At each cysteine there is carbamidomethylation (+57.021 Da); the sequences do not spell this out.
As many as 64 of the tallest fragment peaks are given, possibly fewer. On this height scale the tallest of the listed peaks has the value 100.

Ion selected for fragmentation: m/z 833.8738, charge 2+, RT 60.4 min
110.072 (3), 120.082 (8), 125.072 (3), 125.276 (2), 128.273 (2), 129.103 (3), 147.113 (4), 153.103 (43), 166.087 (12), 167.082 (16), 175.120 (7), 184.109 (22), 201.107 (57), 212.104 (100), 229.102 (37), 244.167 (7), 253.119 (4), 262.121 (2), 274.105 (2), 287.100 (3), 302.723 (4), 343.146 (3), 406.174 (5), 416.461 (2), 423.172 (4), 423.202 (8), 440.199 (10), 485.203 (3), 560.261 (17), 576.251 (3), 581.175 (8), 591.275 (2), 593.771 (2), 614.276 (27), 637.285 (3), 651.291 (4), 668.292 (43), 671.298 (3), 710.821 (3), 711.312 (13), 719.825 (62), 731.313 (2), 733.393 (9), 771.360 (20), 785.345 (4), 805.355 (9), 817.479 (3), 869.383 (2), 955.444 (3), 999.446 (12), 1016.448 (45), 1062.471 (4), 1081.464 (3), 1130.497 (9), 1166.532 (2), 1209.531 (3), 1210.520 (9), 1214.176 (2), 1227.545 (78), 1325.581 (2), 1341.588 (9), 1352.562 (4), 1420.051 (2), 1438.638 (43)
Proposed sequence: PMPNPNPNHPSSSGSF
ID confidence: confident, 99%
Theoretical neutral mass: 1665.7206 Da
Matched intensity: 78%
Source protein: CD99 antigen (CD99, P14209)
Location: 75-90
Taxon: Homo sapiens
Precursor neutral mass: 1665.733 Da
Residues the ladder does not order: P7-N8, P10-G14
Peak labels:
212.104: PN internal
1227.545: y12
719.825: y14++
201.107: a2
1016.448: y10
1438.638: y14
668.292: y7
229.102: b2
614.276: y12++
184.109: PN-CO internal
560.261: PNPNH internal
711.312: y14-NH3++
999.446: b9
166.087: y1
440.199: b4
1341.588: y13
1210.520: y12-NH3
805.355: y8
1130.497: y11
423.202: PNPN internal
120.082: imm(F)
785.345: y15++
651.291: b6
253.119: y2
423.172: b4-NH3
671.298: y13++
343.146: MPN internal
1209.531: y12-H2O
110.072: imm(H)
710.821: y14-H2O++

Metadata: The analysed material came from Homo sapiens. Ion dissociation was performed by HCD.